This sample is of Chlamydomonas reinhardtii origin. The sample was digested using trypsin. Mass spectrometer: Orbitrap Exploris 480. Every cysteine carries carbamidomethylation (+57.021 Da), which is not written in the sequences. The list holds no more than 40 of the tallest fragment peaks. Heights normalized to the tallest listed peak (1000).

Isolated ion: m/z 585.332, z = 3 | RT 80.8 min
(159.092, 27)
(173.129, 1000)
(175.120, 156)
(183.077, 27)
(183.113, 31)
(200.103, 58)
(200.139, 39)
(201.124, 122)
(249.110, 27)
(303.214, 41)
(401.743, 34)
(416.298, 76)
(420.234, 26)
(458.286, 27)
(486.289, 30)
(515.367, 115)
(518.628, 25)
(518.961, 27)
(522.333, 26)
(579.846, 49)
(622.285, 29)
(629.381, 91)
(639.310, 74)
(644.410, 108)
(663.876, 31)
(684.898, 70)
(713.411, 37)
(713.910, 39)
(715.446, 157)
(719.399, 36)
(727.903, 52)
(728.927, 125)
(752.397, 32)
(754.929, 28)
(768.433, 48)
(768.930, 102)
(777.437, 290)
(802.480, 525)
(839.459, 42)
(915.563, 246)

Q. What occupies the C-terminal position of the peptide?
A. Arginine, R.

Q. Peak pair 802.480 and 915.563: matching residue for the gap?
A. Gap 113.083: leucine or isoleucine (L/I), residue mass 113.084.

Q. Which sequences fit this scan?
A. SLD[Dehydrated]AQVDKISAEVLKR
Est. probability: 90%
Other contenders: nothing close

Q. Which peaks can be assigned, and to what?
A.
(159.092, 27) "unassigned"
(173.129, 1000) "a_2"
(175.120, 156) "y_1"
(183.077, 27) "unassigned"
(183.113, 31) "b_2-H2O"
(200.103, 58) "internal AQ"
(200.139, 39) "y_3-NH3++"
(201.124, 122) "b_2"
(249.110, 27) "unassigned"
(303.214, 41) "y_2"
(401.743, 34) "y_7++"
(416.298, 76) "y_3"
(420.234, 26) "unassigned"
(458.286, 27) "y_8++"
(486.289, 30) "y_13+++"
(515.367, 115) "y_4"
(518.628, 25) "y_14+++"
(518.961, 27) "y_14+++ isotope"
(522.333, 26) "y_9++"
(579.846, 49) "y_10++"
(622.285, 29) "unassigned"
(629.381, 91) "y_11++"
(639.310, 74) "unassigned"
(644.410, 108) "y_5"
(663.876, 31) "unassigned"
(684.898, 70) "y_12-NH3++"
(713.411, 37) "unassigned"
(713.910, 39) "unassigned"
(715.446, 157) "y_6"
(719.399, 36) "unassigned"
(727.903, 52) "unassigned"
(728.927, 125) "y_13++"
(752.397, 32) "unassigned"
(754.929, 28) "unassigned"
(768.433, 48) "y_14-H2O++"
(768.930, 102) "y_14-NH3++"
(777.437, 290) "y_14++"
(802.480, 525) "y_7"
(839.459, 42) "unassigned"
(915.563, 246) "y_8"